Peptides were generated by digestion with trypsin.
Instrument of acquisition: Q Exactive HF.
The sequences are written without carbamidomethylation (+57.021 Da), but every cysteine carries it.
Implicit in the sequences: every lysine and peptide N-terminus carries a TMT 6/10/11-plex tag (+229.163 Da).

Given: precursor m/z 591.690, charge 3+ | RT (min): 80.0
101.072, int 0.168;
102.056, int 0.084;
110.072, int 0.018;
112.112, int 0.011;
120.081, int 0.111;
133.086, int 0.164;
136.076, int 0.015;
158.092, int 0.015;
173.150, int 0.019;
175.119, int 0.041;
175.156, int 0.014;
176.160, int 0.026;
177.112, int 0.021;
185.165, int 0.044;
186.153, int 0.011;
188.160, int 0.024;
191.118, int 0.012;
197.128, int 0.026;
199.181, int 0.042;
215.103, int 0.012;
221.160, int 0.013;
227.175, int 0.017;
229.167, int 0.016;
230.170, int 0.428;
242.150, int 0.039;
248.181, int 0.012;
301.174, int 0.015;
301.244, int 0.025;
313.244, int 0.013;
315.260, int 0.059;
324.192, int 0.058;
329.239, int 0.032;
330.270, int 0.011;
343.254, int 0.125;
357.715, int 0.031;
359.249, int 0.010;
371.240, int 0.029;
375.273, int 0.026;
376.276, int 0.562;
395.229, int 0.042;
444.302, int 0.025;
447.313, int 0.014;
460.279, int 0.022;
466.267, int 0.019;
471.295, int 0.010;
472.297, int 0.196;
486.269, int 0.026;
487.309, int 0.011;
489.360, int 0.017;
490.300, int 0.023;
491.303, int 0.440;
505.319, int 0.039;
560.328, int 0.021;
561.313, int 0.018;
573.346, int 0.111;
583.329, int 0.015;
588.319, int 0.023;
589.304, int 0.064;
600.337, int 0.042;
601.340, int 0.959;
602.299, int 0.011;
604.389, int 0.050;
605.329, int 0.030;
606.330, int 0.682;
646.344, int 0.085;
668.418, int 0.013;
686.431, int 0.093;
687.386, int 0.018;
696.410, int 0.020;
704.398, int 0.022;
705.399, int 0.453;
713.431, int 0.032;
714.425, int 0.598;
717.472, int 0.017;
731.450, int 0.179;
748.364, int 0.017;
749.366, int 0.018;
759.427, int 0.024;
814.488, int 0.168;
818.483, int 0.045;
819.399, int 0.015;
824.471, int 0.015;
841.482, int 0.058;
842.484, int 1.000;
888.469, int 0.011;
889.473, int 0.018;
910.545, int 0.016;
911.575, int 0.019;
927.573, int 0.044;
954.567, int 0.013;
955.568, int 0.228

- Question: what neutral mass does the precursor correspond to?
  Result 1772.048 Da; calc: (m/z − 1.00728) × 3.

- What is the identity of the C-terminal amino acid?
  That is lysine (K).

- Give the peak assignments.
  101.07 (immonium Q), 102.06 (immonium E), 199.18 (int(LI-CO)), 215.10 (int(VN(deam))), 227.18 (int(LI)), 230.17 (whole tag), 242.15 (int(LQ)), 315.26 (a1), 343.25 (b1), 359.25 (y1-NH3), 376.28 (y1), 444.30 (a2), 472.30 (b2), 491.30 (y2), 573.35 (a3), 583.33 (b3-H2O), 588.32 (y3-H2O), 589.30 (y3-NH3), 601.34 (b3), 606.33 (y3), 686.43 (a4), 687.39 (y4-H2O), 696.41 (b4-H2O), 705.40 (y4), 714.43 (b4), 814.49 (a5), 818.48 (y5), 824.47 (b5-H2O), 842.48 (b5), 927.57 (a6), 955.57 (b6)

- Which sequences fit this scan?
  IEELQLIVN(deam)DK
Reliability: confident, 99%

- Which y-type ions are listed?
  y1, y2, y3, y4 and y5.

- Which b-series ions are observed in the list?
  b1, b2, b3, b4, b5 and b6.